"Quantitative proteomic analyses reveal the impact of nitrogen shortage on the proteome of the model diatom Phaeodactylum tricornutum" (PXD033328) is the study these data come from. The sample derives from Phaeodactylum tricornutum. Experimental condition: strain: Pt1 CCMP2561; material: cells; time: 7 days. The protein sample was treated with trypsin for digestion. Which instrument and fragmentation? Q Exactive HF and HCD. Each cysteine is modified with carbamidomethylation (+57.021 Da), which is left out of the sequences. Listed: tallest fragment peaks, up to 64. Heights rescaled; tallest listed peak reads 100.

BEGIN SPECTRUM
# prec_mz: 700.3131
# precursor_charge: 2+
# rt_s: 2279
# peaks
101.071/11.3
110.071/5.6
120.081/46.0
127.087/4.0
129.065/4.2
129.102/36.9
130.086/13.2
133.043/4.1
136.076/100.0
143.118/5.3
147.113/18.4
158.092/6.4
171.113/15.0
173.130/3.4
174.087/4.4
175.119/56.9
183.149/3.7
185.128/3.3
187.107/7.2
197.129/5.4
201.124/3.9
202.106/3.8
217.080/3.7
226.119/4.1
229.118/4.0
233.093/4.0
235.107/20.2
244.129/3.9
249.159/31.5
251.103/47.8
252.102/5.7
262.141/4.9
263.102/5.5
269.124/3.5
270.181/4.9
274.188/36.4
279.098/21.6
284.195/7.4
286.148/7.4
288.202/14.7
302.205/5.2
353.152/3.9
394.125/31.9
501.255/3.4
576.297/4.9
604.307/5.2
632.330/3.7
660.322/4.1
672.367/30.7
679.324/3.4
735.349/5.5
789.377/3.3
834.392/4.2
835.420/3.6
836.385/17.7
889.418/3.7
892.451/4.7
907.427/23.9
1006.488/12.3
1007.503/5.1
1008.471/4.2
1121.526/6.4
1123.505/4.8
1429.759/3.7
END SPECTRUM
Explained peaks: 175.119 y1; 274.188 y2; 604.307 y5; 735.349 y6; 836.385 y7; 907.427 y8; 1006.488 y9; 1121.526 y10; 279.098 b2; 394.125 b3; 158.092 y1-NH3; 889.418 y8-H2O; 251.103 a2; 143.118 internal VA-CO; 171.113 internal VA; 101.071 imm. Q; 136.076 imm. Y
Rank 1: DYDVATMQSDVR
Confidence in the match: 0.99
Modifications: none
Chemical formula: C57H90N16O23S
Precursor mass error: +2.2 ppm
Explained intensity: 51%
Bond coverage: 8 of 11
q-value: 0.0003
Protein match: SAP domain-containing protein (PHATRDRAFT_43037, B7FQE7)
Position in protein: 804-815
Measured neutral mass: 1398.612 Da